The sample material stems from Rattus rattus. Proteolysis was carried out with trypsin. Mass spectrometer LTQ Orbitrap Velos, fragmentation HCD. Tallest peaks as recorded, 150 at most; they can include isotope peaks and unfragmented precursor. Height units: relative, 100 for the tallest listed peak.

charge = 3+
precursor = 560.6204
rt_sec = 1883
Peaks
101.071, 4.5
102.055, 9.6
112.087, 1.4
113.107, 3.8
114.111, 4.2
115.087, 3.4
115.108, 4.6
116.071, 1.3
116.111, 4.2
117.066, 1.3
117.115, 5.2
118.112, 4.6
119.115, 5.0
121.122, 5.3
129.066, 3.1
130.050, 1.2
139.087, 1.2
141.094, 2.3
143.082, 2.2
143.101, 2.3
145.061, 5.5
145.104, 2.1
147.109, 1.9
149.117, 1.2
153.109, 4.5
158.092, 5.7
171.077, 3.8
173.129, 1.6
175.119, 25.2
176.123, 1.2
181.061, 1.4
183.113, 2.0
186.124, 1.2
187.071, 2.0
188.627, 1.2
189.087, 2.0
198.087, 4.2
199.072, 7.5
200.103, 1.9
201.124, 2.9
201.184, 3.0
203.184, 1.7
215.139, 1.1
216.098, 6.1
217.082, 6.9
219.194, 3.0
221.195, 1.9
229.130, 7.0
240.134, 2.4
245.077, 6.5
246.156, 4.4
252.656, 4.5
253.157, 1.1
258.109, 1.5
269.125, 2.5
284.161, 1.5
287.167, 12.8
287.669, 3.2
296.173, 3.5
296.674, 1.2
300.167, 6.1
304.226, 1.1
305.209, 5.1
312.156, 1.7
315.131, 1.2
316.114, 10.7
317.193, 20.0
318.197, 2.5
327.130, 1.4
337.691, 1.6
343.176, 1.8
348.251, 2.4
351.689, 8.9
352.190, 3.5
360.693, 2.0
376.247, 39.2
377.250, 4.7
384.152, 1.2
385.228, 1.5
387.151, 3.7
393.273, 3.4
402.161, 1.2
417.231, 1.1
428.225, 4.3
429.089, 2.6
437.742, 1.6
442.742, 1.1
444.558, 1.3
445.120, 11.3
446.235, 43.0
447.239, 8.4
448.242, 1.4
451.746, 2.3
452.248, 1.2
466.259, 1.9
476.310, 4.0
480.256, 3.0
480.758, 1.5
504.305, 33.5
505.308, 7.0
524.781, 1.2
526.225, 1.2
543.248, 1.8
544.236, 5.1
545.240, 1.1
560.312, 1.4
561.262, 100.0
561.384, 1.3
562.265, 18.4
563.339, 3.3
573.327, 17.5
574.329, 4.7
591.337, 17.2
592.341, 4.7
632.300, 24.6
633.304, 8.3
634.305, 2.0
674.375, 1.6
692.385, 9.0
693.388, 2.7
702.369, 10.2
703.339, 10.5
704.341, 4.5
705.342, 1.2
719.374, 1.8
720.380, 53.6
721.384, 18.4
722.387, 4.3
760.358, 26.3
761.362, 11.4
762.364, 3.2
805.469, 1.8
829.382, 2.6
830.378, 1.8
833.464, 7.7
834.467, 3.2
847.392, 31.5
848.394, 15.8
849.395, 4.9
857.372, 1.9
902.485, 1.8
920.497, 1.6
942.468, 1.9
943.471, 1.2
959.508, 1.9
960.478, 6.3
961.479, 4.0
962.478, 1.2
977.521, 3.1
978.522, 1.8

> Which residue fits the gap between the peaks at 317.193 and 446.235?
The difference is 129.042, which corresponds to glutamate (E), residue mass 129.043.

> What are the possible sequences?
[iTRAQ8plex]-AQSELSGAADEAAR [high, 99%]

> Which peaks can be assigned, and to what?
175.119 y1; 246.156 y2; 317.193 y3; 446.235 y4; 632.300 y6; 703.339 y7; 760.358 y8; 847.392 y9; 960.478 y10; 376.247 b1; 504.305 b2; 591.337 b3; 720.380 b4; 833.464 b5; 920.497 b6; 977.521 b7; 158.092 y1-NH3; 229.130 y2-NH3; 300.167 y3-NH3; 428.225 y4-H2O; 543.248 y5-H2O; 544.236 y5-NH3; 829.382 y9-H2O; 942.468 y10-H2O; 573.327 b3-H2O; 702.369 b4-H2O; 902.485 b6-H2O; 959.508 b7-H2O; 348.251 a1; 476.310 a2; 563.339 a3; 692.385 a4; 805.469 a5; 115.087 internal AA-CO; 117.066 internal SG-CO; 129.066 internal GA; 143.082 internal AA; 145.061 internal SG; 173.129 internal LS-CO; 183.113 internal LS-H2O; 187.071 internal AD; 189.087 internal SE-CO; 198.087 internal QS-H2O; 199.072 internal SE-H2O; 200.103 internal GAA; 201.124 internal LS; 216.098 internal QS; 217.082 internal SE; 245.077 internal DE; 258.109 internal AAD; 315.131 internal GAAD; 316.114 internal ADE; 387.151 internal AADE; 101.071 Q immonium; 102.055 E immonium; 112.087 R-NH3 immonium; 305.209 cleaved tag; 113.107 reporter; 114.111 reporter; 115.108 reporter; 116.111 reporter; 117.115 reporter; 118.112 reporter; 119.115 reporter; 121.122 reporter; 176.123 y1 13C; 318.197 y3 13C; 377.250 b1 13C; 447.239 y4 13C; 448.242 y4 13C2; 505.308 b2 13C; 545.240 y5-NH3 13C; 574.329 b3-H2O 13C; 592.341 b3 13C; 633.304 y6 13C; 634.305 y6 13C2; 693.388 a4 13C; 704.341 y7 13C; 705.342 y7 13C2; 721.384 b4 13C; 722.387 b4 13C2; 761.362 y8 13C; 762.364 y8 13C2; 830.378 y9-H2O 13C; 834.467 b5 13C; 848.394 y9 13C; 849.395 y9 13C2; 943.471 y10-H2O 13C; 961.479 y10 13C; 962.478 y10 13C2; 978.522 b7 13C

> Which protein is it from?
ATP synthase F(1) complex subunit delta, mitochondrial (Atp5f1d, P35434, Rattus norvegicus), residues 137 to 150 (other genes whose proteins hold it: 1).

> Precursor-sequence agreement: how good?
The calculated m/z equals 560.6216; accordingly, the error equals -2.1 ppm.

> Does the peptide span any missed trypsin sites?
Missed sites: 0.